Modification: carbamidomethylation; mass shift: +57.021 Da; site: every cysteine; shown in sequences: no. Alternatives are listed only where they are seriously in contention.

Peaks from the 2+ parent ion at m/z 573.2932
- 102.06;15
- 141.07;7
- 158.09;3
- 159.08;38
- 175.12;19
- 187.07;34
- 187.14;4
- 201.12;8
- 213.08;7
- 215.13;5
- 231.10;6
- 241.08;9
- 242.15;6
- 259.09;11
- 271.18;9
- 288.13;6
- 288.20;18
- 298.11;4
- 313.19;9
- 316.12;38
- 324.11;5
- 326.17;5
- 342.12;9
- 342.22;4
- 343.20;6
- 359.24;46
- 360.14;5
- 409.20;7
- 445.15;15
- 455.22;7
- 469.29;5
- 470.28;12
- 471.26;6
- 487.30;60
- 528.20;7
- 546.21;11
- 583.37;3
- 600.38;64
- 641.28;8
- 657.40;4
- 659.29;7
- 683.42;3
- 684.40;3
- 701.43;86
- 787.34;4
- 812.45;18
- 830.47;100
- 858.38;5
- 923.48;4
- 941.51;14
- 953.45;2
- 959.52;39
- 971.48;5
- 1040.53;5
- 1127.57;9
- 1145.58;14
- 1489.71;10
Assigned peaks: 175.12: y1, 288.20: y2, 359.24: y3, 487.30: y4, 600.38: y5, 701.43: y6, 830.47: y7, 959.52: y8, 187.07: b2, 316.12: b3, 445.15: b4, 546.21: b5, 659.29: b6, 787.34: b7, 858.38: b8, 971.48: b9, 158.09: y1-NH3, 271.18: y2-NH3, 342.22: y3-NH3, 469.29: y4-H2O, 470.28: y4-NH3, 683.42: y6-H2O, 684.40: y6-NH3, 812.45: y7-H2O, 941.51: y8-H2O, 471.26: y8-H2O 2+, 298.11: b3-H2O, 528.20: b5-H2O, 641.28: b6-H2O, 953.45: b9-H2O, 159.08: a2, 1145.58: p, 242.15: LQ internal, 259.09: EE internal, 313.19: LQA internal, 343.20: TLQ internal, 360.14: EET internal, 102.06: E immonium
Sequence: DAEETLQALR [99%]
Modified residues: none | Explained intensity: 86% | Observed mass: 1144.572 Da | Residues the ladder does not order: D1-A2

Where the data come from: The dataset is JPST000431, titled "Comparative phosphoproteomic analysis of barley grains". The study asks how abscisic acid signalling through protein phosphorylation changes during after-ripening, when barley seed dormancy is lost. Phosphoproteomes of embryos from barley grains were compared. The sample: organism: Hordeum vulgare; material: seed embryo; extract: phosphopeptide enrichment (HAMMOC). Cleavage enzyme: trypsin. The instrument in this experiment was TripleTOF 5600.